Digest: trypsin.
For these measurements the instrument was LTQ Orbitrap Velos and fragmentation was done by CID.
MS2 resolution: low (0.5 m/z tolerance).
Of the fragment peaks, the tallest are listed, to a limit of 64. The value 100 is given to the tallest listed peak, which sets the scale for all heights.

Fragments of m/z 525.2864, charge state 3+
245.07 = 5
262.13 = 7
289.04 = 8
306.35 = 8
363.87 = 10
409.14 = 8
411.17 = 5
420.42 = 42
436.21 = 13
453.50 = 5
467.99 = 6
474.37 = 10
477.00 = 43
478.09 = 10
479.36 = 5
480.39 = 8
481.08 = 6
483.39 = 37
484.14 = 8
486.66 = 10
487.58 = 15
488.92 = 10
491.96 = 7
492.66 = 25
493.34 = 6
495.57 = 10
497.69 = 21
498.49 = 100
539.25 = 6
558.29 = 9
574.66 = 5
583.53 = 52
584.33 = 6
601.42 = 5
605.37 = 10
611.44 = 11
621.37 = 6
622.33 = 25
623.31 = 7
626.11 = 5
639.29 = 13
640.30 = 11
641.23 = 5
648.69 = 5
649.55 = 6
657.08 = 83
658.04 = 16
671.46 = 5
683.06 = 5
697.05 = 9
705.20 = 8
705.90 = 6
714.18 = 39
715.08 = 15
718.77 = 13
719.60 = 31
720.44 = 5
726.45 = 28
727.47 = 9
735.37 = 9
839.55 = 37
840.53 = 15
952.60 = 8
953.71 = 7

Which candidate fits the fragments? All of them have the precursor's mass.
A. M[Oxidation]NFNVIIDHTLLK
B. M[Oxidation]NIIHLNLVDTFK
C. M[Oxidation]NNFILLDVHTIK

Candidate A, M[Oxidation]NFNVIIDHTLLK.

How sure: 99%
Peaks accounted for:
ion	m/z
b2-NH3	245.07
b2	262.13
y5++	306.35
y6++	363.87
b3	409.14
y7++	420.42
y4	474.37
y8++	477.00
y10++	583.53
b10++	601.42
b5-NH3	605.37
y5	611.44
b5	622.33
b5 isotope	623.31
y11++	657.08
y12++	714.18
y6	726.45
y6 isotope	727.47
b6	735.37
y7	839.55
y7 isotope	840.53
y8	952.60